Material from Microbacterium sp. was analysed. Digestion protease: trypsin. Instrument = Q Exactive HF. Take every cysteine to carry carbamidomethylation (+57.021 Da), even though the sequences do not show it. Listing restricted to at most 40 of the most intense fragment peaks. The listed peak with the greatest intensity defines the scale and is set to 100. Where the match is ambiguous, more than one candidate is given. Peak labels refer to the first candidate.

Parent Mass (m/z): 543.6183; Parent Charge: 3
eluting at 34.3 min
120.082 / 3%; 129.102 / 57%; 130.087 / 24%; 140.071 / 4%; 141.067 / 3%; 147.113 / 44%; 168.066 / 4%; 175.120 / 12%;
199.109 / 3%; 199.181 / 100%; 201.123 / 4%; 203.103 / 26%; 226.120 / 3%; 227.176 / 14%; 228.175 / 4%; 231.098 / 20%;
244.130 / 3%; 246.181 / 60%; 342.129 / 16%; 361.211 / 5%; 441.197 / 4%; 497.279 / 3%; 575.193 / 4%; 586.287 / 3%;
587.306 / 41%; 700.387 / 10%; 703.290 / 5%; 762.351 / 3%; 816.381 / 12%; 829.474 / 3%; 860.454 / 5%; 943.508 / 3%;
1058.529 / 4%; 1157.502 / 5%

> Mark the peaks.
147.113 is y1, 246.181 is y2, 361.211 is y3, 587.306 is y5, 700.387 is y6, 943.508 is y8, 1058.529 is y9, 227.176 is b2, 129.102 is y1-H2O, 130.087 is y1-NH3, 199.181 is a2, 203.103 is internal-TE-CO, 231.098 is internal-TE, 244.130 is internal-DK, 342.129 is internal-PED, 441.197 is internal-PEDV

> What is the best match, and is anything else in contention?
LITENDDKLPEDVK
How sure: confident, 99%

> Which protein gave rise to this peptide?
Chaperone protein DnaK (dnaK_2, A0A4Y4B644, Microbacterium maritypicum), residues 525 to 538; the same sequence is also encoded elsewhere (other genes: 1).

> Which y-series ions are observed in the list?
y1, y2, y3, y5, y6, y8 and y9.

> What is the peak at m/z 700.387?
That peak, m/z 700.387, is y6: the last 6 residues (LPEDVK), charge 1+.

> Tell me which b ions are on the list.
b2.